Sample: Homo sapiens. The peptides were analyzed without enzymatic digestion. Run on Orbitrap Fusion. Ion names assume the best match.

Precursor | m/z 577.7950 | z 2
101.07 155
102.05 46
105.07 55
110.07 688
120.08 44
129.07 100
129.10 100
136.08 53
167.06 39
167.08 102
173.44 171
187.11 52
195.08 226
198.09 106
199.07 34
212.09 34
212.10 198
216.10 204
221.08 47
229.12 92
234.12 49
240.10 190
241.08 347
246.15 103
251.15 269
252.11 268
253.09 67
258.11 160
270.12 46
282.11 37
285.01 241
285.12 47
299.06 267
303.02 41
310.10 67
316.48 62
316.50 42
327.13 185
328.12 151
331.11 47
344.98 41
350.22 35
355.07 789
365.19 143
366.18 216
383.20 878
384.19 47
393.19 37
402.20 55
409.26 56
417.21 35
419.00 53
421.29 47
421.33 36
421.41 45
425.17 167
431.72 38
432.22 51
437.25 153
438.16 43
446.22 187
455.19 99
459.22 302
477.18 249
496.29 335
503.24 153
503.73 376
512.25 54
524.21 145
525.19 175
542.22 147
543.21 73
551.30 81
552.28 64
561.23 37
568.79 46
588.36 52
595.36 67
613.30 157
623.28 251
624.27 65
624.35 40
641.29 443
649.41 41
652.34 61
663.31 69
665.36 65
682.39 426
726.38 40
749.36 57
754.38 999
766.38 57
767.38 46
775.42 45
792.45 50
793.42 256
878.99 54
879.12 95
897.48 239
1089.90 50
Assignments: a1 101.07, imm(E) 102.05, imm(H) 110.07, SV internal 187.11, SQ-H2O internal 198.09, SQ internal 216.10, y2-NH3 229.12, b2-H2O 240.10, b2-NH3 241.08, y2 246.15, IH internal 251.15, HN internal 252.11, b2 258.11, b3-H2O 327.13, b3-NH3 328.12, VIH internal 350.22, y3-H2O 365.19, y3-NH3 366.18, y3 383.20, SQSV internal 402.20, SVIH internal 437.25, b8-H2O++ 446.22, b4-H2O 455.19, y4 496.29, b9-H2O++ 503.24, b9-NH3++ 503.73, b9++ 512.25, b5-H2O 542.22, b5-NH3 543.21, p-H2O++ 568.79, y5 595.36, b6-H2O 641.29, y6-NH3 665.36, y6 682.39, b7-H2O 754.38, y7-NH3 793.42, y8 897.48
Match: QESQSVIHNL
Confidence in the match: almost certain, 99%
Not ruled out: -
Modifications: none
Calculated mass: 1153.5728 Da
Explained intensity: 59%
Protein match: Protein transport protein Sec24D (SEC24D, O94855)
Location: 530-539
Species: Homo sapiens
Observed mass: 1153.575 Da
Order not fixed by the main ion series: Q1-E2, S3-Q4